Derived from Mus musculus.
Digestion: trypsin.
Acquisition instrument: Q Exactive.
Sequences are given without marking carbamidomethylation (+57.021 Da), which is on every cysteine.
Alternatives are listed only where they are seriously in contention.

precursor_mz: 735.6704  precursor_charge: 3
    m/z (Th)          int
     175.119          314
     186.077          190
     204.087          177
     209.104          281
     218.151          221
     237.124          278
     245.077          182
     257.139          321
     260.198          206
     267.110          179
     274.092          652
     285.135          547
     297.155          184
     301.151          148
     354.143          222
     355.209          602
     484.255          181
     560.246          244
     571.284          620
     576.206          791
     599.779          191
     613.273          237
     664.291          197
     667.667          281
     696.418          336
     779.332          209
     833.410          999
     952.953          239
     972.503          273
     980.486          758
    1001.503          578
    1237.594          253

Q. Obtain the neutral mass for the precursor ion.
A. By the relation M = (m/z − 1.00728) × 3, M is 2203.989 Da.

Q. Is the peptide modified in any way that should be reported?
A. No modification to report.

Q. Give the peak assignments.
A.
y2 218.15
y3 355.21
y4 484.26
y5 571.28
y7 833.41
y8 980.49
y11 1237.59
b3 301.15
b5 576.21
b11^2 613.27
internal HA 209.10
internal EH 267.11
internal SEH 354.14

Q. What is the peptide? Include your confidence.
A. KGDCDKTYGAEFVYSEHAK
Est. probability: 0.99

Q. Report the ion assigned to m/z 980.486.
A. It is y8 at m/z 980.486: the last 8 residues (FVYSEHAK), charge 1+.